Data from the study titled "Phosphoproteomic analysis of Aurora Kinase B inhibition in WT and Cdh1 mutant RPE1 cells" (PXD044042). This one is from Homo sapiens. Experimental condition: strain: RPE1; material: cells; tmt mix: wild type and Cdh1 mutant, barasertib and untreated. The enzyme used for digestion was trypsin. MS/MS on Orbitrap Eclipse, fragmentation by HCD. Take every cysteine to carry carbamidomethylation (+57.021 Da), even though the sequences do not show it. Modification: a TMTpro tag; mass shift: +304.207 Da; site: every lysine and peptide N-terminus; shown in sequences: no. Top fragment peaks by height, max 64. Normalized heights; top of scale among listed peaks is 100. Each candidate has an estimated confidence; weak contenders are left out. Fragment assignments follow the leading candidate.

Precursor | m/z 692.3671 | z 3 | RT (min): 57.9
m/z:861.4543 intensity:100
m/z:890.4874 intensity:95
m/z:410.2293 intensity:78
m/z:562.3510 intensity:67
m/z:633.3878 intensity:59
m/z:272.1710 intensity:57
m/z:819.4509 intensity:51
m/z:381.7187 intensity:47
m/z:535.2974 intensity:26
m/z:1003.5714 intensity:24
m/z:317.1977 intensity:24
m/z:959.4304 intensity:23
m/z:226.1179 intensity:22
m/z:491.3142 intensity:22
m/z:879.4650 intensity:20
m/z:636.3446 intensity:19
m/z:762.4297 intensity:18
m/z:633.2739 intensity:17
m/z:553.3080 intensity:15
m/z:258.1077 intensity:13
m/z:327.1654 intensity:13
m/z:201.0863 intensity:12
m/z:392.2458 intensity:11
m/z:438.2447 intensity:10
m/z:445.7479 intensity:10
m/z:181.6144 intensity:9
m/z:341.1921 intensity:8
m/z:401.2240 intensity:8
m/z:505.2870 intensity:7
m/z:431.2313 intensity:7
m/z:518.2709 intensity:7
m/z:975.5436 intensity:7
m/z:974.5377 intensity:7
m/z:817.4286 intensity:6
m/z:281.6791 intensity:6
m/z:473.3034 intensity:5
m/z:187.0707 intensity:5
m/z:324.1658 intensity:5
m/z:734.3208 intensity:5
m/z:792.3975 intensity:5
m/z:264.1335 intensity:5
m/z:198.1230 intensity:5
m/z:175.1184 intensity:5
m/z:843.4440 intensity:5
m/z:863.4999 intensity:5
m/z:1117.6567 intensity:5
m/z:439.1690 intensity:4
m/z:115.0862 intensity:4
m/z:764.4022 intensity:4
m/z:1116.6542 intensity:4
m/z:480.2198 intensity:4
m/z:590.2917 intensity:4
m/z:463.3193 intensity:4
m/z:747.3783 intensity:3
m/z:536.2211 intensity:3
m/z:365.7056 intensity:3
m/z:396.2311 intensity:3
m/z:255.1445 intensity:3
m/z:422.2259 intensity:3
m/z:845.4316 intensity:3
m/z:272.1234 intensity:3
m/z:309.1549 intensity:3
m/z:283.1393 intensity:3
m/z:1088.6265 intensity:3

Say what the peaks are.
861.4543  y8-H3PO4
890.4874  b7
562.3510  b3
633.3878  b4
272.1710  y2
819.4509  b6
535.2974  y5-H3PO4
1003.5714  b8
959.4304  y8
226.1179  int(PQ)
491.3142  b2
636.3446  y6-H3PO4
762.4297  b5
633.2739  y5
258.1077  int(AEG)
327.1654  int(PQT)
201.0863  int(AE)
392.2458  b1
438.2447  y4-H3PO4
341.1921  y3-H3PO4
431.2313  y8-H3PO4(2+)
975.5436  y9-H3PO4+i
974.5377  y9-H3PO4
473.3034  b2-H2O
187.0707  int(EG)
734.3208  y6
198.1230  int(PQ-CO)
175.1184  y1
1117.6567  b9+i
439.1690  y3
764.4022  y7-H3PO4
1116.6542  b9
480.2198  y8(2+)
463.3193  a2
536.2211  y4
255.1445  y2-NH3
272.1234  int(AAE)
309.1549  int(PQT-H2O)

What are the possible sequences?
SVAAEGALLPQTPPS(ph)PR (secure, 99%)

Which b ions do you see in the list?
b1, b2, b3, b4, b5, b6, b7, b8 and b9.

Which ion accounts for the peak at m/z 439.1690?
Identity of m/z 439.1690: y3 - the last 3 residues (SPR), charge 1+.

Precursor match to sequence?
The deviation from the calculated m/z of 692.3668 is +0.5 ppm.